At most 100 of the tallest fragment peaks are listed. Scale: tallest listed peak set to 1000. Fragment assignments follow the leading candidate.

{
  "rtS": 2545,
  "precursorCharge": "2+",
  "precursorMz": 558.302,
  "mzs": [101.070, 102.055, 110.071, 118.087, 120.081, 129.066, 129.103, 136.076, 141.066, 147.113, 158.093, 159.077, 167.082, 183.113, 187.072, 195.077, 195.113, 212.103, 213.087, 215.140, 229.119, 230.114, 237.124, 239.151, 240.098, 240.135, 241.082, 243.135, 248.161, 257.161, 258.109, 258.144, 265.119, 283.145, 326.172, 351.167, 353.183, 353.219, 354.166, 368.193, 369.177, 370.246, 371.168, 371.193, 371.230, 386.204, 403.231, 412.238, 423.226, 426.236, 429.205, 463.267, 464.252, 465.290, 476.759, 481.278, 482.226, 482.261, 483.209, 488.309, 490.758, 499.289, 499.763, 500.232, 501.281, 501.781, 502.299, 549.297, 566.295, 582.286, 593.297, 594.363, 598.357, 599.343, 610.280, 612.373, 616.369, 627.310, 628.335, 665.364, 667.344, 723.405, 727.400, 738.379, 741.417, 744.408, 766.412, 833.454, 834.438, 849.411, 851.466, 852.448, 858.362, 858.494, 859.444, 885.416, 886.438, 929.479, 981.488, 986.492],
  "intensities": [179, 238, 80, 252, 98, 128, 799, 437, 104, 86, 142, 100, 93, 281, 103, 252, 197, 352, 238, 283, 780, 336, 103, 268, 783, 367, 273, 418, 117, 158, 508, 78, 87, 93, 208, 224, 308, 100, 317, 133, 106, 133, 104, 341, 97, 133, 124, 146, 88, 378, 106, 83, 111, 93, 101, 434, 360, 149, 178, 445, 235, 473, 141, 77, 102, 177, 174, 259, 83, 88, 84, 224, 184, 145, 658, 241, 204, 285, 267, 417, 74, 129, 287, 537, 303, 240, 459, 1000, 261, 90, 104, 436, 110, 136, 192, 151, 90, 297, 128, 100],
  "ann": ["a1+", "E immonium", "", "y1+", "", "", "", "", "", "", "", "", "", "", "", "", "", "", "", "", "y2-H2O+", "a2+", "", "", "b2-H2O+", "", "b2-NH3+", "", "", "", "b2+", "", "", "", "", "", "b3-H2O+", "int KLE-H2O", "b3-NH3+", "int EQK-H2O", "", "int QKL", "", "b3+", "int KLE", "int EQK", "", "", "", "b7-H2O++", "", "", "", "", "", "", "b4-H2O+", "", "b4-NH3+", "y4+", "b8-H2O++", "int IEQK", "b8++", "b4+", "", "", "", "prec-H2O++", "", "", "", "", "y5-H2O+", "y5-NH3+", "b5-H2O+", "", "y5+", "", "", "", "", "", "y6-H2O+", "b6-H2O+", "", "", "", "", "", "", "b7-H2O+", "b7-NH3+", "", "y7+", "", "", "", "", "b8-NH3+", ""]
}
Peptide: QEIEQKLEV
ID confidence: confident, 99%
Close rivals: none close
Modified residues: none; Monoisotopic mass: 1114.5870 Da; Explained intensity: 44%; Cleavages seen: 5 of 8; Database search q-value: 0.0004; Protein: Pinin (PNN, Q9H307); Location: 171-179; Species: Homo sapiens; Measured neutral mass: 1114.589 Da; Stretches of unproven order: Q1-E2, K6-E8

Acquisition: In terms of species, the sample is from Homo sapiens. Keep in mind that nobody digested this sample with a protease before measuring it. The experiment used Orbitrap Fusion as its mass spectrometer.